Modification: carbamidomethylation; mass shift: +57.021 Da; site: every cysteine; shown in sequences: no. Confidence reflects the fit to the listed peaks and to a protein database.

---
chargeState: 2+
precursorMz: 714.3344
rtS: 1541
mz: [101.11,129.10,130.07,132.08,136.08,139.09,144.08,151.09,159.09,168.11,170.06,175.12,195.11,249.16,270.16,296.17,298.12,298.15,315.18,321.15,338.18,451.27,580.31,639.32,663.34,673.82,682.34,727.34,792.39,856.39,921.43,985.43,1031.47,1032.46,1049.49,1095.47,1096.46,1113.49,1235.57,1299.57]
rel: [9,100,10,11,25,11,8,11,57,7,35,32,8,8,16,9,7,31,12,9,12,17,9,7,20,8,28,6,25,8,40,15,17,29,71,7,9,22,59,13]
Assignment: KWQEEM(+15.99)ELYR (near certain)
Error: -0.6 ppm | Intensity explained: 64% | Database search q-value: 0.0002 | Precursor neutral mass: 1426.654 Da | Residues the ladder does not order: none
Peak annotations:
| m/z | ion |
|---|---|
| 175.12 | y1 |
| 338.18 | y2 |
| 451.27 | y3 |
| 580.31 | y4 |
| 727.34 | y5 |
| 856.39 | y6 |
| 985.43 | y7 |
| 1113.49 | y8 |
| 1299.57 | y9 |
| 315.18 | b2 |
| 321.15 | y2-NH3 |
| 663.34 | y5-CH4SO |
| 792.39 | y6-CH4SO |
| 921.43 | y7-CH4SO |
| 1049.49 | y8-CH4SO |
| 1095.47 | y8-H2O |
| 1096.46 | y8-NH3 |
| 1235.57 | y9-CH4SO |
| 298.15 | b2-NH3 |
| 101.11 | a1 |
| 682.34 | precursor-CH4SO^2 |
| 136.08 | immonium Y |
| 159.09 | immonium W |

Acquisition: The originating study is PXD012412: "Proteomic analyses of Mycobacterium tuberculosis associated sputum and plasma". Organisms in this study: Mycobacterium tuberculosis and Homo sapiens. Proteins were cut into peptides with trypsin. Tandem mass spectra were obtained on Q Exactive by means of HCD fragmentation.